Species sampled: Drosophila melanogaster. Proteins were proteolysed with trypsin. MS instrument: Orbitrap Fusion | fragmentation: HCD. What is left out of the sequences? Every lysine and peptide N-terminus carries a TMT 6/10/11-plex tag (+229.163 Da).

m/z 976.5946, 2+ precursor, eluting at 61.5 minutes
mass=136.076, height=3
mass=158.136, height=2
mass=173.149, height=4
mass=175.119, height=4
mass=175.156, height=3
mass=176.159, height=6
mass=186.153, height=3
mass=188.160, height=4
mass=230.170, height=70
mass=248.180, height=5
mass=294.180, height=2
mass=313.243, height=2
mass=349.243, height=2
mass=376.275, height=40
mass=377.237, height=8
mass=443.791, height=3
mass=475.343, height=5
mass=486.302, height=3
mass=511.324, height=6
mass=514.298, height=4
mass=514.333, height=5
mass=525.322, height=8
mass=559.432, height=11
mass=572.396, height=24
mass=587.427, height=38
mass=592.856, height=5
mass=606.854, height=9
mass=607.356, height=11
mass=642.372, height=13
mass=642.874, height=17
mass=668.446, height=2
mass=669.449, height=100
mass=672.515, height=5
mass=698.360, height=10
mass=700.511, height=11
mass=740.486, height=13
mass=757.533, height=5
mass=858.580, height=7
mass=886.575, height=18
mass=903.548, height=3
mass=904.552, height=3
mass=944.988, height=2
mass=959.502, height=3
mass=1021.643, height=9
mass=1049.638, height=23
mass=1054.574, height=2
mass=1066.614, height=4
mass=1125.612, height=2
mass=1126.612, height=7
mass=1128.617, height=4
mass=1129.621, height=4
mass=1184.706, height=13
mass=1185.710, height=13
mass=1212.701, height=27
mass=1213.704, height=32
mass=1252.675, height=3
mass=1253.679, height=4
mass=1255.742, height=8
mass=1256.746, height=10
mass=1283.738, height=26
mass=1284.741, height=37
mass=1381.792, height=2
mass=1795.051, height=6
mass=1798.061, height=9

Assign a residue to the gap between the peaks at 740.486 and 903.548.
That is a gap of 163.062, so it matches tyrosine (Y) (residue mass 163.063).

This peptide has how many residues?
A total of 11 residues.

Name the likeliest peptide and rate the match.
KIGEYYAPPVK (0.99)

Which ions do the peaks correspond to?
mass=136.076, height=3 immonium Y
mass=158.136, height=2 unknown
mass=173.149, height=4 unknown
mass=175.119, height=4 unknown
mass=175.156, height=3 unknown
mass=176.159, height=6 unknown
mass=186.153, height=3 unknown
mass=188.160, height=4 unknown
mass=230.170, height=70 whole tag
mass=248.180, height=5 unknown
mass=294.180, height=2 internal PPV
mass=313.243, height=2 unknown
mass=349.243, height=2 unknown
mass=376.275, height=40 y1
mass=377.237, height=8 unknown
mass=443.791, height=3 unknown
mass=475.343, height=5 y2
mass=486.302, height=3 unknown
mass=511.324, height=6 unknown
mass=514.298, height=4 unknown
mass=514.333, height=5 unknown
mass=525.322, height=8 b5++
mass=559.432, height=11 a1
mass=572.396, height=24 y3
mass=587.427, height=38 b1
mass=592.856, height=5 unknown
mass=606.854, height=9 b6++
mass=607.356, height=11 b6++ M+1
mass=642.372, height=13 b7++
mass=642.874, height=17 b7++ M+1
mass=668.446, height=2 unknown
mass=669.449, height=100 y4
mass=672.515, height=5 a2
mass=698.360, height=10 unknown
mass=700.511, height=11 b2
mass=740.486, height=13 y5
mass=757.533, height=5 b3
mass=858.580, height=7 a4
mass=886.575, height=18 b4
mass=903.548, height=3 y6
mass=904.552, height=3 y6 M+1
mass=944.988, height=2 unknown
mass=959.502, height=3 unknown
mass=1021.643, height=9 a5
mass=1049.638, height=23 b5
mass=1054.574, height=2 unknown
mass=1066.614, height=4 y7
mass=1125.612, height=2 unknown
mass=1126.612, height=7 unknown
mass=1128.617, height=4 unknown
mass=1129.621, height=4 unknown
mass=1184.706, height=13 a6
mass=1185.710, height=13 a6 M+1
mass=1212.701, height=27 b6
mass=1213.704, height=32 b6 M+1
mass=1252.675, height=3 y9
mass=1253.679, height=4 y9 M+1
mass=1255.742, height=8 a7
mass=1256.746, height=10 a7 M+1
mass=1283.738, height=26 b7
mass=1284.741, height=37 b7 M+1
mass=1381.792, height=2 unknown
mass=1795.051, height=6 unknown
mass=1798.061, height=9 unknown

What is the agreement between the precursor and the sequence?
Referenced to the computed m/z of 976.5948, the error is -0.2 ppm.

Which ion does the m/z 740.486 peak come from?
Identity of m/z 740.486: y5 - the last 5 residues (APPVK), charge 1+.

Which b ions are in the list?
b1, b2, b3, b4, b5, b6 and b7.

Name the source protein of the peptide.
Nervana 3, isoform E (nrv3, M9PDX8), residues 5 to 15.